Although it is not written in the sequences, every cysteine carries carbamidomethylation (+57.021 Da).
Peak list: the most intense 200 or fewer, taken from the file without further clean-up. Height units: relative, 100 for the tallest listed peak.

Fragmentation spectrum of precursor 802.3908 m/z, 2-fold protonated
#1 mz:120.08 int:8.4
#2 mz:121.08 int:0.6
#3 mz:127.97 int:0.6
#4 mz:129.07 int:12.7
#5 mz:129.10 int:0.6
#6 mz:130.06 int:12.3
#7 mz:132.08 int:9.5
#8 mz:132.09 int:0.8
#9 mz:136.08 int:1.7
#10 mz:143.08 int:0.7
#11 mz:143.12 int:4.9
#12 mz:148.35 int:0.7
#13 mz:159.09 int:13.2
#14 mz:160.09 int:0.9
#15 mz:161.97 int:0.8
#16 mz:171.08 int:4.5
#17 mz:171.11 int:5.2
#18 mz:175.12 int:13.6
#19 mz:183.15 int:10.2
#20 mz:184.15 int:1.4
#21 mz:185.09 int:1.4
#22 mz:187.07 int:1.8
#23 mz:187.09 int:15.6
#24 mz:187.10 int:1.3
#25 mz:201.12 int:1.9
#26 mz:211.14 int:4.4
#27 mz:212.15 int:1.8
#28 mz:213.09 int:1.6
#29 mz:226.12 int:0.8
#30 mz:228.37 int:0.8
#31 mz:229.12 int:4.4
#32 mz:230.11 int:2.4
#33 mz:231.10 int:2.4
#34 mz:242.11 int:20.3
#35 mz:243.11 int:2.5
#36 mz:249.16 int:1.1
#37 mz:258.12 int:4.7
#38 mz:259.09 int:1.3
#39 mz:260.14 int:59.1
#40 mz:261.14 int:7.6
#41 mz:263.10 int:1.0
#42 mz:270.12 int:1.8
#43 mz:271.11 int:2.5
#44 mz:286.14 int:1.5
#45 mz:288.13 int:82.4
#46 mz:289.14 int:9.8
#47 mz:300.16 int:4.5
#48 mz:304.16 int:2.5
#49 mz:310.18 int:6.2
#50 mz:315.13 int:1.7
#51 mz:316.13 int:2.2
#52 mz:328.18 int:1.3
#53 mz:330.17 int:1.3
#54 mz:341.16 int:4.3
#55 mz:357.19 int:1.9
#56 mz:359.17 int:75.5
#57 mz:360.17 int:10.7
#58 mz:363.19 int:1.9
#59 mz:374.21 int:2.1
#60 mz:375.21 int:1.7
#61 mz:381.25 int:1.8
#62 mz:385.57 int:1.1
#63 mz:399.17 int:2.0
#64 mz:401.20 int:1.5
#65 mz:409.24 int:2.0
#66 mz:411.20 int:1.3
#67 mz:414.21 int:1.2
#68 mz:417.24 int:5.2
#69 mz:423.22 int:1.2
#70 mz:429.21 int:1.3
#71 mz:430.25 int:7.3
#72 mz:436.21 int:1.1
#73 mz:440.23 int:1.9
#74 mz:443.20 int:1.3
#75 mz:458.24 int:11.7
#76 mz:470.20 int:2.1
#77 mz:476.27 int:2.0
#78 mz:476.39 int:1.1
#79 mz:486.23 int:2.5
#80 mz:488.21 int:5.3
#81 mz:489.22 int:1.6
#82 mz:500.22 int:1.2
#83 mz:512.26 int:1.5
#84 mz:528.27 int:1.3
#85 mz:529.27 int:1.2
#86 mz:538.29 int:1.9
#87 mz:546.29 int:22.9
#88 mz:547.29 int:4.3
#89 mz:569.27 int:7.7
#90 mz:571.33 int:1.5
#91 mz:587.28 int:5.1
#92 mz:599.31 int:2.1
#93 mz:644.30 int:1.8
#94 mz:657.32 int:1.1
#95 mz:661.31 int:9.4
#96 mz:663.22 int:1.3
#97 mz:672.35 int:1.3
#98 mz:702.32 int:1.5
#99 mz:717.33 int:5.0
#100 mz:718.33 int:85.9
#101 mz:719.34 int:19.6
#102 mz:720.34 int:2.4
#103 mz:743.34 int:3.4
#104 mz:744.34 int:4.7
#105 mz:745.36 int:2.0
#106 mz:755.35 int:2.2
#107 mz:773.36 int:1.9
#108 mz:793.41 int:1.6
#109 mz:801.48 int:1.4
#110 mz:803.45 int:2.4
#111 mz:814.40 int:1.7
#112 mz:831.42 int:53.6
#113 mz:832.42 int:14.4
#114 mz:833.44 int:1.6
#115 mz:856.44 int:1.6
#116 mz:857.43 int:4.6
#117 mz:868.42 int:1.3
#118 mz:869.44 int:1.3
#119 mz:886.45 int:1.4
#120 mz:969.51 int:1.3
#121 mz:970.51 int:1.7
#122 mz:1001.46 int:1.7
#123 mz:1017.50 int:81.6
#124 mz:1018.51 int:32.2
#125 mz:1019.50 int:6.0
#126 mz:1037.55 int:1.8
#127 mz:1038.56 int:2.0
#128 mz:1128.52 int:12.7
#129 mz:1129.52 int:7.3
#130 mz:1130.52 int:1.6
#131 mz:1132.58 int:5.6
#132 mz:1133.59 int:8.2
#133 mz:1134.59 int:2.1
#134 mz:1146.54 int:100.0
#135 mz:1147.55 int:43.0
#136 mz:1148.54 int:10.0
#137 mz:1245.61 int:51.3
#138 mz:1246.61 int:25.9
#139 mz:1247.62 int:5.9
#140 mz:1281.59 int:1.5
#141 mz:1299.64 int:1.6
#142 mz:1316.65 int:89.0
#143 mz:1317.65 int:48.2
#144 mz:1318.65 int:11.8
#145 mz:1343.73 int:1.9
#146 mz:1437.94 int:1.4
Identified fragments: y1 +R 175.12; y2 +E 304.16; y3 +L 417.24; y4 +E 546.29; y5 +D 661.31; y6 +G 718.33; y7 +L 831.42; y8 +W 1017.50; y9 +E 1146.54; y10 +V 1245.61; y11 +A 1316.65; b2 +TW 288.13; b3 +A 359.17; b4 +V 458.24; b5 +E 587.28; b6 +W 773.36; b7 +L 886.45; y4-H2O 528.27; y7-NH3 814.40; y9-H2O 1128.52; b2-H2O 270.12; b3-H2O 341.16; b4-H2O 440.23; b5-H2O 569.27; b6-H2O 755.35; a2 260.14; int AV-CO 143.12; int AV 171.11; int VE-CO 201.12; int VE 229.12; int WA 258.12; int LGD 286.14; int AVE 300.16; int EW 316.13; int WAV 357.19; int EWL-H2O 411.20; int EWL 429.21; int WAVE 486.23; immonium W 159.09; immonium W isotope 160.09; a2 isotope 261.14; b2 isotope 289.14; b3 isotope 360.17; y4 isotope 547.29; y6 isotope 719.34; y6 2nd isotope 720.34; y7 isotope 832.42; y8 isotope 1018.51; y8 2nd isotope 1019.50; y9-H2O isotope 1129.52; y9-H2O 2nd isotope 1130.52; y9 isotope 1147.55; y9 2nd isotope 1148.54; y10 isotope 1246.61; y10 2nd isotope 1247.62; y11 isotope 1317.65; y11 2nd isotope 1318.65
Call: TWAVEWLGDELER (almost certain, 99%)
Mods: none | Bond coverage: 11 of 12 | Neutral mass: 1602.767 Da | Order not fixed by the main ion series: T1-W2

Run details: Organism: Homo sapiens. Conditions of this sample: run type: fraction series; strain: Hep3B; material: cells; health: hepatocellular carcinoma; method: Q Exactive, data-dependent LC-MS/MS; fraction: fraction 6. The method of fragmentation was HCD.